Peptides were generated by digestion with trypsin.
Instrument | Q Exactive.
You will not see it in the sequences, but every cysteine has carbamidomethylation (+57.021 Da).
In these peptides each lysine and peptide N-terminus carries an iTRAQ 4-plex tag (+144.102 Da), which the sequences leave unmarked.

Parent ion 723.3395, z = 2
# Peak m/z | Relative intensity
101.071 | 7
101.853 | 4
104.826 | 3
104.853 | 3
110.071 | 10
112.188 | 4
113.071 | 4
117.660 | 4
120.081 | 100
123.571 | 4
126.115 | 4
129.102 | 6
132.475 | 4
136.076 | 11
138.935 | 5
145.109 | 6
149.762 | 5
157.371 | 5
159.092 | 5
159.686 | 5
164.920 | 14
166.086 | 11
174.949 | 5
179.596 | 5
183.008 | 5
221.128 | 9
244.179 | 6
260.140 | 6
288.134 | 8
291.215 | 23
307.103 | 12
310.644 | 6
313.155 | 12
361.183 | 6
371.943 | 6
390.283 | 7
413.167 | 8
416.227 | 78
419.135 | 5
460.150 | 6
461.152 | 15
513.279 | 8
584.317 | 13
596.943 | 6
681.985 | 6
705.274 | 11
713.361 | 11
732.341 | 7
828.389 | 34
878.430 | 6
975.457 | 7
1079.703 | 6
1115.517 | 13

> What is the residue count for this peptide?
Residues: 12.

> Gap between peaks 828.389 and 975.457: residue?
A residue mass of 147.068, that of phenylalanine (F), matches the observed gap of 147.068.

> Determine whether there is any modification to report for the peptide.
No, nothing to report.

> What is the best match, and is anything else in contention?
VGDPAEDFGTFF
Certainty: 99%

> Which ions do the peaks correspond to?
mz,ion
120.08,immonium F
145.11,intact tag
166.09,y1
244.18,b1
313.16,y2
413.17,internal DPAE
416.23,b3
513.28,b4
584.32,b5
713.36,b6
828.39,b7
975.46,b8
1115.52,b10-H2O